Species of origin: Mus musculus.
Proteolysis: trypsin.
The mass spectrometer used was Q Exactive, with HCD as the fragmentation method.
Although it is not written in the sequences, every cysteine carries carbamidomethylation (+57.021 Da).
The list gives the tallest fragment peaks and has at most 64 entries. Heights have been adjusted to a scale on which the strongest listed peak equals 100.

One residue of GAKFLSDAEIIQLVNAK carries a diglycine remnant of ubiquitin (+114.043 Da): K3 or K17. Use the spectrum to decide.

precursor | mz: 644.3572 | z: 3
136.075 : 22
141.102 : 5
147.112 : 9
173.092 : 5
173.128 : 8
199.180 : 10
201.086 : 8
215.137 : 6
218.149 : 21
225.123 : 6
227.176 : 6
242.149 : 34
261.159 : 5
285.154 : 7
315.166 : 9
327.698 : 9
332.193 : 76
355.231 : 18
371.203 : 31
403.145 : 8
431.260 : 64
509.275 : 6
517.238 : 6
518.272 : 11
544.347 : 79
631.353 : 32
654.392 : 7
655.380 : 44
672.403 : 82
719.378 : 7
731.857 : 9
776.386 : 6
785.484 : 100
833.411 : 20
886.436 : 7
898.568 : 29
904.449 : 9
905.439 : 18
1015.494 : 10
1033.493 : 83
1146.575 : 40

The fragment evidence, y6 at 672.403, y7 at 785.484 and b9 at 1033.493, agrees with K3 but not with K17. It is on K3, making the peptide GAK(gg)FLSDAEIIQLVNAK.

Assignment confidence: almost certain
Interpreted peaks:
ion	m/z
y1	147.11
AE-28 internal	173.09
II-28 internal	199.18
AE internal	201.09
y2	218.15
II internal	227.18
IQ internal	242.15
FL internal	261.16
VNA internal	285.15
y3-17	315.17
y3	332.19
IIQ internal	355.23
b3	371.20
SDAE internal	403.15
y4	431.26
b4	518.27
y5	544.35
b5	631.35
y6-17	655.38
y6	672.40
y7	785.48
b7	833.41
b8-18	886.44
y8	898.57
b8	904.45
b9	1033.49
b10	1146.58